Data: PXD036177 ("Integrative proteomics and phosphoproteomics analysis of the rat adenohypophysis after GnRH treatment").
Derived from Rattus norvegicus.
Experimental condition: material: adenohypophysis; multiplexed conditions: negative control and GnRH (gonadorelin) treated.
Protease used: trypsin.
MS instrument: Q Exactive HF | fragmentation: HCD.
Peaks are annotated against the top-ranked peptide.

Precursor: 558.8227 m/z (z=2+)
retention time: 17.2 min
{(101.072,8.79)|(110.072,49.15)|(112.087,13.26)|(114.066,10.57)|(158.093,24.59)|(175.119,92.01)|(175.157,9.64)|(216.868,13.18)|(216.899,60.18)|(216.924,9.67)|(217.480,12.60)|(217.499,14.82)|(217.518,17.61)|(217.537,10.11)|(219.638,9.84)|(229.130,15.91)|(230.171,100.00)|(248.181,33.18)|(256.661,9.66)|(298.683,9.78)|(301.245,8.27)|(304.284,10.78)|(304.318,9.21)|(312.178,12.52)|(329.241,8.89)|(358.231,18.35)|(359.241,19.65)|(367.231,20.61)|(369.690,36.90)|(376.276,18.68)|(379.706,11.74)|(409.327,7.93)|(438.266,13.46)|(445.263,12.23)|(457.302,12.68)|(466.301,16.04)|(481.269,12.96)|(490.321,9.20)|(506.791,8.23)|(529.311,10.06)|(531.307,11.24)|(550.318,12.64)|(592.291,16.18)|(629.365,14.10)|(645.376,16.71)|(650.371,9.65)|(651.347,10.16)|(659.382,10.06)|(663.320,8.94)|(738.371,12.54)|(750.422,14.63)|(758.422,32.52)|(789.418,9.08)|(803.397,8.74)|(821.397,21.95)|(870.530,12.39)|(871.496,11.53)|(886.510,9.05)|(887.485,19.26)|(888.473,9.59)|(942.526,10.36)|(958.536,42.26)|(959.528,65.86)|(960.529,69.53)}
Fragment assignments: y1 175.119, y3 359.241, y5 651.347, y6 750.422, b1 367.231, b2 466.301, b3 629.365, b4++ 379.706, b5 871.496, b6 942.526, y1-NH3 158.093, y2-NH3 229.130, prec-NH3++ 550.318, H immonium 110.072, R-NH3 immonium 112.087, tag ion 230.171
Assignment: (+229.16)-HVYEIAR 99%
Molecular formula: C48[13C]4H82N13[15N]O13
Calculated monoisotopic mass: 1115.6290 Da
Precursor mass error: +1.6 ppm
Bonds covered: 6 of 6
Source protein: Large ribosomal subunit protein uL11m (Mrpl11, Q5XIE3)
Residues: 116-122
Organism: Rattus norvegicus
Residues the ladder does not order: none